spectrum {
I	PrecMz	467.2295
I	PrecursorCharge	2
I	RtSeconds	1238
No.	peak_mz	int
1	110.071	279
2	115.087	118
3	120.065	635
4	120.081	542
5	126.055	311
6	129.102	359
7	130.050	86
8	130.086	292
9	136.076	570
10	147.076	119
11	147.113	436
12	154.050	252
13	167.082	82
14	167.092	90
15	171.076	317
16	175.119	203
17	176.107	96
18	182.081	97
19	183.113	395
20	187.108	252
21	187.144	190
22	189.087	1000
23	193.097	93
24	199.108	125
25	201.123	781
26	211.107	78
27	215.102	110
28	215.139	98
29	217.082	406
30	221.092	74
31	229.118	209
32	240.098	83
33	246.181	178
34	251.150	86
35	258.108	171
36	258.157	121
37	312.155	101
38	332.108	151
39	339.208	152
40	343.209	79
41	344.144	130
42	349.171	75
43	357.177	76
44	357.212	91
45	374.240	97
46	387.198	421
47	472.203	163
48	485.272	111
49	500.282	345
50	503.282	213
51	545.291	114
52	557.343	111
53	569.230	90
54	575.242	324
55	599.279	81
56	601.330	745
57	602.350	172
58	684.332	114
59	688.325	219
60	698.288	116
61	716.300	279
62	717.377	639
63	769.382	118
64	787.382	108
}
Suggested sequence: SEDVEQVK
Assignment confidence: 99%
Formula: C38H64N10O17; Theoretical neutral mass: 932.4451 Da; Explained intensity: 31%; Backbone bonds with an ion: 6 of 7; Specificity: one end was not made by the enzyme
Annotated peaks:
mz,ion
147.113,y1
246.181,y2
374.240,y3
503.282,y4
602.350,y5
717.377,y6
217.082,b2
332.108,b3
129.102,y1-H2O
130.086,y1-NH3
357.212,y3-NH3
485.272,y4-H2O
189.087,a2
344.144,int. EDV
357.177,int. VEQ
472.203,int. DVEQ

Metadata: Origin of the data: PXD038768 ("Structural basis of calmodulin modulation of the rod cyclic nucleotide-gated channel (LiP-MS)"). Species of origin: Bos taurus. Experimental condition: material: rod outer segment membranes. Enzyme: trypsin. These are HCD spectra acquired on Orbitrap Exploris 480.